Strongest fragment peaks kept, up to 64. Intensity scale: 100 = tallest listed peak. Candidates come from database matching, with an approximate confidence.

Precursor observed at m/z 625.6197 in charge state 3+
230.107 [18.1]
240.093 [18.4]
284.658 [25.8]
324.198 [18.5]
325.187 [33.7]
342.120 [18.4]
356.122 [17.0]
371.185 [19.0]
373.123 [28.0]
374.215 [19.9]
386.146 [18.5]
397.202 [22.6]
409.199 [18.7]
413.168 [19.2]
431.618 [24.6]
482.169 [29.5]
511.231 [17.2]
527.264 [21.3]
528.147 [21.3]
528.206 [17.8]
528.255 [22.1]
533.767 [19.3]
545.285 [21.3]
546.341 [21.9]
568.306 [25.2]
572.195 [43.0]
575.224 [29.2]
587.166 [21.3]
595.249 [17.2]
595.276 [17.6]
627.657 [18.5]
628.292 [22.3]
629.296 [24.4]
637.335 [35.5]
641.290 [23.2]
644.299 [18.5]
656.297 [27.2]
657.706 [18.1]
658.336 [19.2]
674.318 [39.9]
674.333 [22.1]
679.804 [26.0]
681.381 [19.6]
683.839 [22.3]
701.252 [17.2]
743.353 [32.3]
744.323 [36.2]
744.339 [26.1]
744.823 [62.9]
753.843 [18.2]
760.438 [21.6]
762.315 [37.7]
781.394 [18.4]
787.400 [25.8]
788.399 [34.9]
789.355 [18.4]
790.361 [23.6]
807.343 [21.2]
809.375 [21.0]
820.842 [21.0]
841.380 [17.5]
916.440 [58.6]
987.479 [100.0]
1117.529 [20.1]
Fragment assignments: 545.285 (y4); 674.333 (y5 +E); 787.400 (y6 +L); 916.440 (y7 +E); 987.479 (y8 +A); 809.375 (y13(2+)); 371.185 (b3 +EQI); 628.292 (b5 +QE); 527.264 (y4-H2O); 528.255 (y4-NH3); 656.297 (y5-H2O); 679.804 (y11-H2O(2+)); 744.323 (y12-NH3(2+)); 240.093 (b2-H2O); 230.107 (a2); 744.823 (y12-NH3(2+) M+1)
Putative peptide: EQIQEMEAELENFHK
Assignment confidence: very high
PTMs: none
Formula: C80H123N21O29S
Theoretical neutral mass: 1873.8516 Da
Mass error: -7.6 ppm
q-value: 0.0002
Neutral mass: 1873.837 Da
Order not shown by the fragments: E1-Q2, Q4-E5, M6-E7, N12-K15

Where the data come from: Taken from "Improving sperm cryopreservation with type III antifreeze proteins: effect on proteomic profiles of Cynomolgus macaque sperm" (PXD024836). Experimental condition: organism: Macaca fascicularis; material: sperm. Proteins were subjected to digestion with trypsin. Acquisition was done on timsTOF Pro.